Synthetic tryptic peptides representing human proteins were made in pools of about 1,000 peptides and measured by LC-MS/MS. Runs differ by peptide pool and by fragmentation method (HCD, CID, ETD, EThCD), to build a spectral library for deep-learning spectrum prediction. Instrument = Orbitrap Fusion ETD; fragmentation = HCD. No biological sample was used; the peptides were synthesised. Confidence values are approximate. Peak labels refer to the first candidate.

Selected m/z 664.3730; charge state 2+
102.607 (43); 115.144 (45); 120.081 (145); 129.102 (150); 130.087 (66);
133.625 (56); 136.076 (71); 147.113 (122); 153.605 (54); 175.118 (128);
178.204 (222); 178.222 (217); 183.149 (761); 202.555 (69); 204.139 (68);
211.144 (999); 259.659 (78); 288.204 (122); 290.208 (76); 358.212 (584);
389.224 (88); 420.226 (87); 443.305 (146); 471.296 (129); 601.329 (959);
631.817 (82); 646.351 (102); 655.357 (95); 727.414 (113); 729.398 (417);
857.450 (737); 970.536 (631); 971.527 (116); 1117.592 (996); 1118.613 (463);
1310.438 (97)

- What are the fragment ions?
  175.118 (y1), 288.204 (y2), 601.329 (y5), 729.398 (y6), 857.450 (y7), 970.536 (y8), 1117.592 (y9), 211.144 (b2), 358.212 (b3), 471.296 (b4), 727.414 (b6), 420.226 (y7-H2O++), 183.149 (a2), 443.305 (a4), 655.357 (p-H2O++), 120.081 (immonium F)

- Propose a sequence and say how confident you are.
  PLFLQQPSELR
Conf.: high

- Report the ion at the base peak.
  mz=211.144; ion=b2; description=the first 2 residues (PL), charge 1+